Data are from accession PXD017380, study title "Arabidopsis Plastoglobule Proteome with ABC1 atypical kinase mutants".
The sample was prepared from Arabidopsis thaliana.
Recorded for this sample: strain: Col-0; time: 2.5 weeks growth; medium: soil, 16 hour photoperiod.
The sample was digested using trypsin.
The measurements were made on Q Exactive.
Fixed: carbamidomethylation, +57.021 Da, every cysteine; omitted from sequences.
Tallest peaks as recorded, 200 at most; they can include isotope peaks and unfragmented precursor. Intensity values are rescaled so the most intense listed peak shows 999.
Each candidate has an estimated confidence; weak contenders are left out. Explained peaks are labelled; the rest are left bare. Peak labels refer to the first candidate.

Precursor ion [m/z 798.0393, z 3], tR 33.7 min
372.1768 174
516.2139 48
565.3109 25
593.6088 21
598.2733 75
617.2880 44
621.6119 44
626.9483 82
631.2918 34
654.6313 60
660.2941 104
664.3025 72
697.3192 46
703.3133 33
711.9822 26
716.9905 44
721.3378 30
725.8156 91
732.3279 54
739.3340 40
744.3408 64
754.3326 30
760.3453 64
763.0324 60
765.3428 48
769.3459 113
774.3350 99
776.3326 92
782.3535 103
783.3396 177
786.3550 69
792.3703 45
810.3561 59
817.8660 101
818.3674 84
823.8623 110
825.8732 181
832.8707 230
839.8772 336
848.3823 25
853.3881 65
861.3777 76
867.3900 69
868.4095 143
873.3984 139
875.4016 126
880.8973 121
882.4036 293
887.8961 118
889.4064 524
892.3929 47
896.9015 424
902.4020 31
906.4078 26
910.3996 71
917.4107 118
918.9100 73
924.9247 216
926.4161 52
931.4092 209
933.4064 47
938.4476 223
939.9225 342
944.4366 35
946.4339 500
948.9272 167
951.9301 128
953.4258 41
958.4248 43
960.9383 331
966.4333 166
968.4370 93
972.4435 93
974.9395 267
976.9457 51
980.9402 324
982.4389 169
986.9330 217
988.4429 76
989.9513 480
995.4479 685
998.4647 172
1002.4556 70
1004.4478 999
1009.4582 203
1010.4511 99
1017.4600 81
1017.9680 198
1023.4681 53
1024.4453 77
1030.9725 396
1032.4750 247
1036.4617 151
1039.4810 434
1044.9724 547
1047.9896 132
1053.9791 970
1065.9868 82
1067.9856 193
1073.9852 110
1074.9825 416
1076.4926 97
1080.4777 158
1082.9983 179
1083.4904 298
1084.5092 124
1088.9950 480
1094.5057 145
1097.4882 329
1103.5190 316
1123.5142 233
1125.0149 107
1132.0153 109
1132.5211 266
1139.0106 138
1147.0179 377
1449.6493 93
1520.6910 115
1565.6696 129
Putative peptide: not identified
Precursor neutral mass: 2391.096 Da